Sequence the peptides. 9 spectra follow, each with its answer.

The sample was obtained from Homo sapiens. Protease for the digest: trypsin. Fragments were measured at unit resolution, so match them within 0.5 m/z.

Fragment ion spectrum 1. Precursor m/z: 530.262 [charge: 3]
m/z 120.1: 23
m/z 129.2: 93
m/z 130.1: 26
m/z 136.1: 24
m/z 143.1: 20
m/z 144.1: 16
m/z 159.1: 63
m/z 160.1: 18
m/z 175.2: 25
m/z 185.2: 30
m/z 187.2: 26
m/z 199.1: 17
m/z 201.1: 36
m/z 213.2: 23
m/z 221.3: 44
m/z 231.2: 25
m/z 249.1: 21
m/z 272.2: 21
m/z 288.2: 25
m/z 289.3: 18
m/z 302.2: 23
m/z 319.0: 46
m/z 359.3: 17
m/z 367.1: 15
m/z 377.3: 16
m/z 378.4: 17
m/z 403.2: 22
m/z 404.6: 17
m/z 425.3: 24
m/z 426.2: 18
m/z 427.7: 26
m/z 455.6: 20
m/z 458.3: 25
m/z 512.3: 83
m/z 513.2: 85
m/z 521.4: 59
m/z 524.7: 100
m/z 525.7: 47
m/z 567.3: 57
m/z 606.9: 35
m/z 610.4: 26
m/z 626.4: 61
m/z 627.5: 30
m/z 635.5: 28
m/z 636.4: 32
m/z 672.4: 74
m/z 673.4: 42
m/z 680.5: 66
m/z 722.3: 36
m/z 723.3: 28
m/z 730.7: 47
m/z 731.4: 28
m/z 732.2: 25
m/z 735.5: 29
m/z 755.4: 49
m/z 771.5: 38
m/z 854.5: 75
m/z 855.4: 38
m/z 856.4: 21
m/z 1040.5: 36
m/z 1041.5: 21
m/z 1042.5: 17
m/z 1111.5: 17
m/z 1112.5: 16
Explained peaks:
120.1	immonium F
159.1	immonium W
175.2	y1+
213.2	b2-NH3+ or y3++
288.2	y2+
359.3	b3-H2O+ or b6-H2O++
377.3	b3+
425.3	y3+
427.7	y6++
512.3	y4+
524.7	parent-H2O+++
606.9	y9++
626.4	y5+
627.5	y5+ iso1
680.5	y10++
730.7	y11++
735.5	b6+
854.5	y6+
855.4	y6+ iso1
1040.5	y7+
1041.5	y7+ iso1
1111.5	y8+
Peptide: KTFTAWC[+125.0477]NSHLR, 90%

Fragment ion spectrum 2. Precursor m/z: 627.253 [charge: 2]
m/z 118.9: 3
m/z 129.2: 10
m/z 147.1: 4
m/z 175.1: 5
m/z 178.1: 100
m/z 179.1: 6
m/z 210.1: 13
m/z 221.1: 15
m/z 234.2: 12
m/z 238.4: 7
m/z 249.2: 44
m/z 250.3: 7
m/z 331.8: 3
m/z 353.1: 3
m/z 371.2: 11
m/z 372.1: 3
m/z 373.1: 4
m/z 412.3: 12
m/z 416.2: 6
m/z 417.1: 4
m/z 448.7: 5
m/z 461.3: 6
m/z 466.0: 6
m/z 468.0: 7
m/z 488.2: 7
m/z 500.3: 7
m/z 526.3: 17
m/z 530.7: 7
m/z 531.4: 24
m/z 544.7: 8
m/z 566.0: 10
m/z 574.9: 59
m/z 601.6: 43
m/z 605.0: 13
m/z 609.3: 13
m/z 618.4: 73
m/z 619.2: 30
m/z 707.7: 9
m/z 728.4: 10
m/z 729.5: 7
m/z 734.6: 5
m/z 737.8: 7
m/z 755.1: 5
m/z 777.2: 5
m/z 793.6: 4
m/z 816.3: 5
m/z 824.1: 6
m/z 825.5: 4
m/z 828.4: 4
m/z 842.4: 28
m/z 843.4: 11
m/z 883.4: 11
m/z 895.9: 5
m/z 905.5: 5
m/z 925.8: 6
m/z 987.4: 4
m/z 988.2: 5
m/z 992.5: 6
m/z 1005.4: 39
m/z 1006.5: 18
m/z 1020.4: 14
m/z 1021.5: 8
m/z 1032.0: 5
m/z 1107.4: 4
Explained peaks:
129.2	y1-H2O+
147.1	y1+
221.1	a2+
234.2	y2+
249.2	b2+
371.2	y3+
372.1	y3+ iso1
412.3	b3+
500.3	y4+
526.3	b4+
618.4	parent-H2O++
728.4	y5+
842.4	y6+
843.4	y6+ iso1
883.4	b6+
987.4	y7-H2O+
1005.4	y7+
1006.5	y7+ iso1
1020.4	b7+
1021.5	b7+ iso1
1107.4	b8+
Peptide: [-17.0265]-QHYNC[+125.0477]EHSK, 90%

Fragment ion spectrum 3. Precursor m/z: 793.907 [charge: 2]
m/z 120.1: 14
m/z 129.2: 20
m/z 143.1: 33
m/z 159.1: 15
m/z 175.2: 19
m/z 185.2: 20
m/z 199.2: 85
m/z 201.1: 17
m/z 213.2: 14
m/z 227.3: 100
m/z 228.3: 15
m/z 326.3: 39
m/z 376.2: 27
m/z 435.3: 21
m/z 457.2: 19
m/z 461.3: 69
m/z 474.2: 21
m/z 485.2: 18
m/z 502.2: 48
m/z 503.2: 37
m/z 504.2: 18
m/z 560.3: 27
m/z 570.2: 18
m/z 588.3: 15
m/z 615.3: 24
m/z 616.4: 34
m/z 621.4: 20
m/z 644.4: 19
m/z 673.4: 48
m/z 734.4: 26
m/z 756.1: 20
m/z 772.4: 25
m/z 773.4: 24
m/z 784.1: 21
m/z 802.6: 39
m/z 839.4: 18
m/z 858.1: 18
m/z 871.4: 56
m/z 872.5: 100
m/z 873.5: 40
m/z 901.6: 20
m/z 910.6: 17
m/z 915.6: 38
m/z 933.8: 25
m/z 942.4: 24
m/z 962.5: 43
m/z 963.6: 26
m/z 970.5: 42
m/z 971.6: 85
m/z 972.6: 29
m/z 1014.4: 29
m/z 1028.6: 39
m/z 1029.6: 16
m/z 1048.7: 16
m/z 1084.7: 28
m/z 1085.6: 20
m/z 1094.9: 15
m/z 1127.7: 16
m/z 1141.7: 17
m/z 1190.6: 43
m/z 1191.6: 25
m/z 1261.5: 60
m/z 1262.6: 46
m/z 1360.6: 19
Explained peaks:
120.1	immonium F
175.2	y1+
199.2	a2+
227.3	b2+
326.3	b3+
435.3	y3+
621.4	y5+
734.4	y6+
962.5	y7+
963.6	y7+ iso1
1190.6	y8+
1191.6	y8+ iso1
1261.5	y9+
1262.6	y9+ iso1
1360.6	y10+
Peptide: LLVAC[+125.0477]C[+125.0477]LADIFR, 90%

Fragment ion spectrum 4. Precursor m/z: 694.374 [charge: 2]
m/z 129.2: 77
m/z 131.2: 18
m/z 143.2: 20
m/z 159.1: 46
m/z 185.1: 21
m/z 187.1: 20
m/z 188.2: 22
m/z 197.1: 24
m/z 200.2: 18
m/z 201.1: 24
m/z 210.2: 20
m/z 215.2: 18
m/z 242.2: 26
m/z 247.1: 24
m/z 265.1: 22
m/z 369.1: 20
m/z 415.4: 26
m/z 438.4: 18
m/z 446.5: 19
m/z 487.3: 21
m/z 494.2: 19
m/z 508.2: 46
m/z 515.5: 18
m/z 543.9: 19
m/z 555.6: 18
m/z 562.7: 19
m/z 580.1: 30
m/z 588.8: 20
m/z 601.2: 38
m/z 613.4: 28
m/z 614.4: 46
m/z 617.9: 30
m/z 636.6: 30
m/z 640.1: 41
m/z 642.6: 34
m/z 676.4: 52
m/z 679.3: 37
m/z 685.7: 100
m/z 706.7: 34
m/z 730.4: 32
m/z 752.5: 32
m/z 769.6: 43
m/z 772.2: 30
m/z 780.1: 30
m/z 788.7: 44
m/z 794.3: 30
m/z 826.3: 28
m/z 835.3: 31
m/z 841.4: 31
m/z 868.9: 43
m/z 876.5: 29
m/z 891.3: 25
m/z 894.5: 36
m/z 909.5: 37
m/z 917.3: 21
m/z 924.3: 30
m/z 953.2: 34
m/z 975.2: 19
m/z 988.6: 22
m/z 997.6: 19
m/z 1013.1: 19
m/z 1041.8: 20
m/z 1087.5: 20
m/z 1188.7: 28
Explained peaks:
129.2	y1-H2O+
200.2	b2+
614.4	y5+
685.7	parent-H2O++
841.4	y7+
988.6	y8+
1087.5	y9+
1188.7	y10+
Peptide: KATVFLNPAAC[+125.0477]K, 90%

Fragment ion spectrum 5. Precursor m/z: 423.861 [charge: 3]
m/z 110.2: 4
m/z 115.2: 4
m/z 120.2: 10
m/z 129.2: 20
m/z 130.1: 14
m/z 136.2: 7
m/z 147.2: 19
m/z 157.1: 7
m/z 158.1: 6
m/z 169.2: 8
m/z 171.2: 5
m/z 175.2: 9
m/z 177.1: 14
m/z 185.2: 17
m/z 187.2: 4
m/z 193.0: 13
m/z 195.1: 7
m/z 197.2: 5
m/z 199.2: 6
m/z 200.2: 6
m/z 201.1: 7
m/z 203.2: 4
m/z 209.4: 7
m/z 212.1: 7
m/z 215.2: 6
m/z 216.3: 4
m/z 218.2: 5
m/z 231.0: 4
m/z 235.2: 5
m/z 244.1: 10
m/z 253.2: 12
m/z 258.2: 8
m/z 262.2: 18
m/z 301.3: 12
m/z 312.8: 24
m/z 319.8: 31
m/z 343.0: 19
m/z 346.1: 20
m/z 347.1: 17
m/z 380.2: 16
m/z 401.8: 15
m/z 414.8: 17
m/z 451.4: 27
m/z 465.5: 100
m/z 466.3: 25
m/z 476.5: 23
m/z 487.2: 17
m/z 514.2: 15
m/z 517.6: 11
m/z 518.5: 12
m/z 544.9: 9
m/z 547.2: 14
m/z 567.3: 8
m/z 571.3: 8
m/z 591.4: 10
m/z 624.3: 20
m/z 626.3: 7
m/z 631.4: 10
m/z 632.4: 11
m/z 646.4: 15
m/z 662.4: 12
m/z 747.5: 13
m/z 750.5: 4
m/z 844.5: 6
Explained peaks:
136.2	immonium Y
147.2	y1+
201.1	y2-NH3+
218.2	y2+
244.1	b4++
301.3	b2+ or y3-H2O+
312.8	b5++
476.5	b7++ or y8-H2O++
487.2	b4+
547.2	y4+
624.3	b5+
646.4	y5+
Peptide: HYGEHVC[+125.0477]TAK, 90%

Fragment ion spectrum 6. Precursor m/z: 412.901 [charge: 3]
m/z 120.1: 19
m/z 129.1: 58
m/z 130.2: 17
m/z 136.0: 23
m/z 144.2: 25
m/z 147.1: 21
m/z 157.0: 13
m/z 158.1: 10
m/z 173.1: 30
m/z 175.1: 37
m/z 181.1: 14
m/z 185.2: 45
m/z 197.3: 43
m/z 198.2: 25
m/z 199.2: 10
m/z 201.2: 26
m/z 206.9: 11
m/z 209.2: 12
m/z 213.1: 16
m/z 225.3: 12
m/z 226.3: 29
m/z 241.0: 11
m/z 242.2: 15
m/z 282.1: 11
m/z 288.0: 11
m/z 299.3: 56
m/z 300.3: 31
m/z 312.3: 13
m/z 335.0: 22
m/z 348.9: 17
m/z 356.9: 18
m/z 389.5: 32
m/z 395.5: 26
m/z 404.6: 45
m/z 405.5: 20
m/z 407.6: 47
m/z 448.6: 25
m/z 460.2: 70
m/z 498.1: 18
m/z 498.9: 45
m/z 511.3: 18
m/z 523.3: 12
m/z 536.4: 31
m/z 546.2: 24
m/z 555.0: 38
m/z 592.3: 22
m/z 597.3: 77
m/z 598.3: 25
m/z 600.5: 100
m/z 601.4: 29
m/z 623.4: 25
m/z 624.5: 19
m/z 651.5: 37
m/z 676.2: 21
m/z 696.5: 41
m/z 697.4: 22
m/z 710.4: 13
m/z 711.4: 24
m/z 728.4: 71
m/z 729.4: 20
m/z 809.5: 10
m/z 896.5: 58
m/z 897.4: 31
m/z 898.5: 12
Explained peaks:
175.1	y1+
225.3	b2-NH3+
242.2	b2+
299.3	y4++
348.9	y5++
389.5	b7++
448.6	y7++
460.2	y3+
555.0	y9++
597.3	y4+
598.3	y4+ iso1
696.5	y5+
697.4	y5+ iso1
809.5	y6+
896.5	y7+
897.4	y7+ iso1
Peptide: KLVSIVHGC[+125.0477]R, 90%

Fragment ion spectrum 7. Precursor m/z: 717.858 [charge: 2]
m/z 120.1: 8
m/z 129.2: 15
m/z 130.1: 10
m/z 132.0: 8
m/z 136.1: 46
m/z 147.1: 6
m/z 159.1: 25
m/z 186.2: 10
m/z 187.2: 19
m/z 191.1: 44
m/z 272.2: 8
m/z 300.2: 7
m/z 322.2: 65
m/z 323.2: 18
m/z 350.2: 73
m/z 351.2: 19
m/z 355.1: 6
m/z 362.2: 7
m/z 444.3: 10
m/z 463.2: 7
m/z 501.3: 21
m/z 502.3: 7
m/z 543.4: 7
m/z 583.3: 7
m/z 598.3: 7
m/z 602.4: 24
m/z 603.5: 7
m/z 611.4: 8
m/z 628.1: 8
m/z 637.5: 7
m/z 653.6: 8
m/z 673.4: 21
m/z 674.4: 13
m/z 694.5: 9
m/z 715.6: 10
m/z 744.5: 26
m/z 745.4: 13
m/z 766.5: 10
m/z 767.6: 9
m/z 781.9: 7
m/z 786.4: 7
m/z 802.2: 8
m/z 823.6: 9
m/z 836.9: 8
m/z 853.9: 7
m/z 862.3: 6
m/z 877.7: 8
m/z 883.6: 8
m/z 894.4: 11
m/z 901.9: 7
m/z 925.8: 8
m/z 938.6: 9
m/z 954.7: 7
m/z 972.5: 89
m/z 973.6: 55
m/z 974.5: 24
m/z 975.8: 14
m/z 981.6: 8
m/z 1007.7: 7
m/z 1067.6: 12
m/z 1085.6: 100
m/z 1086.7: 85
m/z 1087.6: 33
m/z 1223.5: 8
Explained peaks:
147.1	y1+
159.1	immonium W
322.2	a2+
350.2	b2+
351.2	b2+ iso1
444.3	y4+
463.2	b3+
501.3	y5+
502.3	y5+ iso1
543.4	y10++
602.4	y6+
603.5	y6+ iso1
673.4	y7+
744.5	y8+
745.4	y8+ iso1
972.5	y9+
973.6	y9+ iso1
1067.6	y10-H2O+
1085.6	y10+
1086.7	y10+ iso1
Peptide: YWLC[+125.0477]AATGPSIK, 90%

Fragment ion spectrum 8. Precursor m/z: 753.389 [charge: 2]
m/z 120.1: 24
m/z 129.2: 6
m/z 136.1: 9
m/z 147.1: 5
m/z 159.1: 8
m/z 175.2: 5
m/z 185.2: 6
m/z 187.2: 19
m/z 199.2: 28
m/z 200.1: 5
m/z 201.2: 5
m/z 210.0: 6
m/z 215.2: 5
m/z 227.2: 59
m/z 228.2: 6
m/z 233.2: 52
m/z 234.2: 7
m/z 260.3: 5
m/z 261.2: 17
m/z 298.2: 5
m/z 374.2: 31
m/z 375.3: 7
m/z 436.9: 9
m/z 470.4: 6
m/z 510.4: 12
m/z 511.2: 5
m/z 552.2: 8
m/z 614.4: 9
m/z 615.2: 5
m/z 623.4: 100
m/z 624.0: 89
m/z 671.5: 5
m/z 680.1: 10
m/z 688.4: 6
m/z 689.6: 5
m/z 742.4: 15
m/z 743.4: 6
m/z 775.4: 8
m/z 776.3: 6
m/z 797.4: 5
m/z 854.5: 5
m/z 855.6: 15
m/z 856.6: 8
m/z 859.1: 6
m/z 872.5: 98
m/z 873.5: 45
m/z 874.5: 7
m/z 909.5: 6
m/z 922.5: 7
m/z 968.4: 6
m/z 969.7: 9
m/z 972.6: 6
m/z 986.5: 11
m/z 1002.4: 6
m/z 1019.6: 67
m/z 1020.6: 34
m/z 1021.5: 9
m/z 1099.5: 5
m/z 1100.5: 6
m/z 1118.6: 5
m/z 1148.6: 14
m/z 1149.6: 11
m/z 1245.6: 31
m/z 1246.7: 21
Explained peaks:
129.2	y1-H2O+
147.1	y1+
233.2	a2+
260.3	y2+
261.2	b2+
436.9	y7++
510.4	y8++
614.4	y10-H2O++
623.4	y10++
680.1	y11++
688.4	y5+
775.4	y6+
854.5	y7-H2O+
872.5	y7+
873.5	y7+ iso1
1019.6	y8+
1020.6	y8+ iso1
1148.6	y9+
1149.6	y9+ iso1
1245.6	y10+
Peptide: FLPEFPSC[+125.0477]SLLK, 90%

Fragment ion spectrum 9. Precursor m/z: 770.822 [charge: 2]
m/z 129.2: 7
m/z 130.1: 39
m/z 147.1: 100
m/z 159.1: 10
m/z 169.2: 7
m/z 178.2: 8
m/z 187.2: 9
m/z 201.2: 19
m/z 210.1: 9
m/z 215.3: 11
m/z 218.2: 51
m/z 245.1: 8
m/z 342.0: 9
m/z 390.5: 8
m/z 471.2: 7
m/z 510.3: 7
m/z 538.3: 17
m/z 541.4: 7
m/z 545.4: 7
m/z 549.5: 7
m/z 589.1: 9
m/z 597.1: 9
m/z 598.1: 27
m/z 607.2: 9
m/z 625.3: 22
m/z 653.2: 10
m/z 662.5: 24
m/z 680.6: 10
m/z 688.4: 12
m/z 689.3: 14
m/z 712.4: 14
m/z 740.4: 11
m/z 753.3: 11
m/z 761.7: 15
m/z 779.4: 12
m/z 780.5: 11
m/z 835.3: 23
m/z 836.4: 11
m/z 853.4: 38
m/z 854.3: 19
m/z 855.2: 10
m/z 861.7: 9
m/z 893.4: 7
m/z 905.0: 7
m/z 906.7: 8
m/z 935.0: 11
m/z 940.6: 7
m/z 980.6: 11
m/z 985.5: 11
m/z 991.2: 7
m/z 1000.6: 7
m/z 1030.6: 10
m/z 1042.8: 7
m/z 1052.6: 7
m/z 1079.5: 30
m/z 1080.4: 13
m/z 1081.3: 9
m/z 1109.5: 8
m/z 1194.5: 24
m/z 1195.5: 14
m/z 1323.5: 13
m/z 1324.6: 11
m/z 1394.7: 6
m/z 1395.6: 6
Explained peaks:
129.2	y1-H2O+
130.1	y1-NH3+
147.1	y1+
159.1	immonium W
187.2	a2+
201.2	y2-NH3+
215.3	b2+
218.2	y2+
510.3	a4+
538.3	b4+
625.3	b5+
662.5	b10++
688.4	y6+
761.7	parent-H2O++
853.4	b6+
854.3	b6+ iso1
1079.5	b8+
1080.4	b8+ iso1
1194.5	b9+
1195.5	b9+ iso1
1323.5	b10+
1324.6	b10+ iso1
1394.7	b11+
1395.6	b11+ iso1
Peptide: LTWHSC[+125.0477]PEDEAQ, 90%